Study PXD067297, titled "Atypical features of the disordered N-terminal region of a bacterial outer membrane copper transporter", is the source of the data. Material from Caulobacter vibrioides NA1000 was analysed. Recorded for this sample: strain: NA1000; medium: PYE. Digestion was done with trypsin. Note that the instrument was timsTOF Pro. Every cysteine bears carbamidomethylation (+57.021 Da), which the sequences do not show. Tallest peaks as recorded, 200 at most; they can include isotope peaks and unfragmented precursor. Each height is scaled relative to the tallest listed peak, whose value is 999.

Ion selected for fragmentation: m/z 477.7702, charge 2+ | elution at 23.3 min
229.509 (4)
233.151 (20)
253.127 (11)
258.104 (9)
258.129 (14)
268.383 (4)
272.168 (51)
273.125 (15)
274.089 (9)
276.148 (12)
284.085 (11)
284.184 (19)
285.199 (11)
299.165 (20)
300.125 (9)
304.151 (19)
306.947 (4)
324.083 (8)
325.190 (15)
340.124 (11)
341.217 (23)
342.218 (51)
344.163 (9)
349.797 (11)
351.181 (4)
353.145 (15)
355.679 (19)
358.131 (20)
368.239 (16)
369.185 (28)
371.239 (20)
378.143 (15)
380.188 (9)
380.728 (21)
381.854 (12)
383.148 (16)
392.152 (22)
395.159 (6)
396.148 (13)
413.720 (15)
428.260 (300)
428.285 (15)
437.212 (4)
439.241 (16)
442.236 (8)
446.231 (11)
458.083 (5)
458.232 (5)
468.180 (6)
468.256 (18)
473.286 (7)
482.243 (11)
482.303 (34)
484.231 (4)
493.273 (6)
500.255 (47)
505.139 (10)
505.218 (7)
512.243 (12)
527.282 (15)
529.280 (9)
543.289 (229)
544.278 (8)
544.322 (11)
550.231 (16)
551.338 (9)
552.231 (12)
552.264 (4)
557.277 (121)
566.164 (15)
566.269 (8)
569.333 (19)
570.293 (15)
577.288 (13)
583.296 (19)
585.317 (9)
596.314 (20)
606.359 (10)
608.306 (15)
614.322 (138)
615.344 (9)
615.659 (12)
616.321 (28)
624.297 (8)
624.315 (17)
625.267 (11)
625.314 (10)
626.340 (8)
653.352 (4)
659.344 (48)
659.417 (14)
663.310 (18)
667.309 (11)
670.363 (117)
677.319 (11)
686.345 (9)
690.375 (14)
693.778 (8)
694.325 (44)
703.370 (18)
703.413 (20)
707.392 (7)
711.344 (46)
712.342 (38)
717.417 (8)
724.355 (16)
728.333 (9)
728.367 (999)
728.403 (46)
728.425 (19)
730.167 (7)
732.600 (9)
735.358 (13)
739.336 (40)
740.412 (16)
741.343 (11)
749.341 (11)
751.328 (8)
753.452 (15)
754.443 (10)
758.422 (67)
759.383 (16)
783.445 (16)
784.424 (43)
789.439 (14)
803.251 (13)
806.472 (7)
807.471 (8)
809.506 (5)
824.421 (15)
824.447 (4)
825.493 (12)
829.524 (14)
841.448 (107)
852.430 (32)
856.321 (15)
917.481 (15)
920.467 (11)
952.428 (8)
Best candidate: LINADGVPR (0.99)
Elemental formula: C41H71N13O13
Precursor mass error: -3.7 ppm
Bond coverage: 7 of 8
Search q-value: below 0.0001
Taxon: Caulobacter vibrioides
Observed mass: 953.526 Da
Fragment matches: 272.17 (y2); 341.22 (b3); 355.68 (y7-H2O 2+); 371.24 (y3); 428.26 (y4); 527.28 (b5); 543.29 (y5); 596.31 (y6-H2O); 614.32 (y6); 711.34 (y7-NH3); 712.34 (y7-NH3 isotope); 728.37 (y7); 824.42 (y8-NH3); 841.45 (y8)
Another precursor seems to contribute: AVILGGGPNR, charge 2, m/z 477.28; its peaks: 500.26 (y5); 557.28 (y6); 670.36 (y7); 783.45 (y8)